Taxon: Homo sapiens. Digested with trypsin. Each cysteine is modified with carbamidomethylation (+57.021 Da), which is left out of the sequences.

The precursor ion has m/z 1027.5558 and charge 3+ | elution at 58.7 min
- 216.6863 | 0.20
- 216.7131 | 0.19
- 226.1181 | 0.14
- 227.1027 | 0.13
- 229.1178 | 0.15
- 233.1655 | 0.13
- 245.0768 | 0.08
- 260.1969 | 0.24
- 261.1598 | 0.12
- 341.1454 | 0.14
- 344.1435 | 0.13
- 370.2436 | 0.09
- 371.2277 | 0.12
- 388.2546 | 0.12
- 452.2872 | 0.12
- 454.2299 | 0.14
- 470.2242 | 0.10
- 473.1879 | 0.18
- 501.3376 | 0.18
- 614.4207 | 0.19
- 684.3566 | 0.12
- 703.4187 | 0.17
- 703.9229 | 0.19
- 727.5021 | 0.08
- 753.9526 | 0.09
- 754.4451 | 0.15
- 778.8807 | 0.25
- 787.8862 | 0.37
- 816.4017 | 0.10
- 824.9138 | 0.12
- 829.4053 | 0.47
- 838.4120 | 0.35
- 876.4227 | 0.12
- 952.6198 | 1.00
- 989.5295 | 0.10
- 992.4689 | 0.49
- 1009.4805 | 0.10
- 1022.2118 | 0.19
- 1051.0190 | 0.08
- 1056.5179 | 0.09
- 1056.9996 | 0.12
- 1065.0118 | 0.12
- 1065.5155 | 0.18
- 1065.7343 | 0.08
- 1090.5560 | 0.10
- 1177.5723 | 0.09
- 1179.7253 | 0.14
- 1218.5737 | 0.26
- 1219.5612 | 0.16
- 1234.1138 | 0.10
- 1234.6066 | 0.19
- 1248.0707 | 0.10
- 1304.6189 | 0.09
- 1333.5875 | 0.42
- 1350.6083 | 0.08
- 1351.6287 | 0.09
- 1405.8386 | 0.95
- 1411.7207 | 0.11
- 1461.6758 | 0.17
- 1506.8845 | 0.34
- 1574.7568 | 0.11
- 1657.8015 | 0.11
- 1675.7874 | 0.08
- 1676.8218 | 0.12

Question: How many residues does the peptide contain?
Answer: Number of residues: 26.

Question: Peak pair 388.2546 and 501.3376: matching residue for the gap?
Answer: gap=113.0830; residue=leucine or isoleucine (L/I); residue mass=113.0841

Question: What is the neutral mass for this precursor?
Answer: 3079.646 Da, obtained as 3 × (m/z − 1.00728).

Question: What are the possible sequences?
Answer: DLDELSRYPEDKITPENLPQILLQLK
Est. probability: 99%
Also possible: n/a

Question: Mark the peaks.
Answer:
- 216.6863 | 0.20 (unassigned)
- 216.7131 | 0.19 (unassigned)
- 226.1181 | 0.14 (int. PQ)
- 227.1027 | 0.13 (int. PE)
- 229.1178 | 0.15 (b2+)
- 233.1655 | 0.13 (unassigned)
- 245.0768 | 0.08 (int. DE)
- 260.1969 | 0.24 (y2+)
- 261.1598 | 0.12 (unassigned)
- 341.1454 | 0.14 (int. PEN)
- 344.1435 | 0.13 (b3+)
- 370.2436 | 0.09 (y3-H2O+)
- 371.2277 | 0.12 (y3-NH3+)
- 388.2546 | 0.12 (y3+)
- 452.2872 | 0.12 (int. LPQI)
- 454.2299 | 0.14 (int. PENL)
- 470.2242 | 0.10 (int. PEDK)
- 473.1879 | 0.18 (b4+)
- 501.3376 | 0.18 (y4+)
- 614.4207 | 0.19 (y5+)
- 684.3566 | 0.12 (int. PEDKIT)
- 703.4187 | 0.17 (y12++)
- 703.9229 | 0.19 (y12++ 13C)
- 727.5021 | 0.08 (y6+)
- 753.9526 | 0.09 (y13++)
- 754.4451 | 0.15 (unassigned)
- 778.8807 | 0.25 (b13-H2O++)
- 787.8862 | 0.37 (b13++)
- 816.4017 | 0.10 (unassigned)
- 824.9138 | 0.12 (unassigned)
- 829.4053 | 0.47 (b7+)
- 838.4120 | 0.35 (b14++)
- 876.4227 | 0.12 (unassigned)
- 952.6198 | 1.00 (y8+)
- 989.5295 | 0.10 (unassigned)
- 992.4689 | 0.49 (b8+)
- 1009.4805 | 0.10 (unassigned)
- 1022.2118 | 0.19 (unassigned)
- 1051.0190 | 0.08 (unassigned)
- 1056.5179 | 0.09 (b18-NH3++)
- 1056.9996 | 0.12 (unassigned)
- 1065.0118 | 0.12 (b18++)
- 1065.5155 | 0.18 (b18++ 13C)
- 1065.7343 | 0.08 (unassigned)
- 1090.5560 | 0.10 (unassigned)
- 1177.5723 | 0.09 (b20++)
- 1179.7253 | 0.14 (y10+)
- 1218.5737 | 0.26 (b10+)
- 1219.5612 | 0.16 (unassigned)
- 1234.1138 | 0.10 (b21++)
- 1234.6066 | 0.19 (b21++ 13C)
- 1248.0707 | 0.10 (unassigned)
- 1304.6189 | 0.09 (unassigned)
- 1333.5875 | 0.42 (b11+)
- 1350.6083 | 0.08 (unassigned)
- 1351.6287 | 0.09 (unassigned)
- 1405.8386 | 0.95 (y12+)
- 1411.7207 | 0.11 (unassigned)
- 1461.6758 | 0.17 (b12+)
- 1506.8845 | 0.34 (y13+)
- 1574.7568 | 0.11 (b13+)
- 1657.8015 | 0.11 (b14-H2O+)
- 1675.7874 | 0.08 (b14+)
- 1676.8218 | 0.12 (unassigned)

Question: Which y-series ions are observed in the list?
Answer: y2, y3, y4, y5, y6, y8, y10, y12 and y13.

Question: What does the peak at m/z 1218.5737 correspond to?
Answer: The peak at m/z 1218.5737 is b10+: the first 10 residues (DLDELSRYPE), charge 1+.

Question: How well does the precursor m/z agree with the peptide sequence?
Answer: +0.5 ppm, based on a calculated m/z of 1027.5553.

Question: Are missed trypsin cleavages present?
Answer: Missed cleavage count: 2; located after R7 and K12.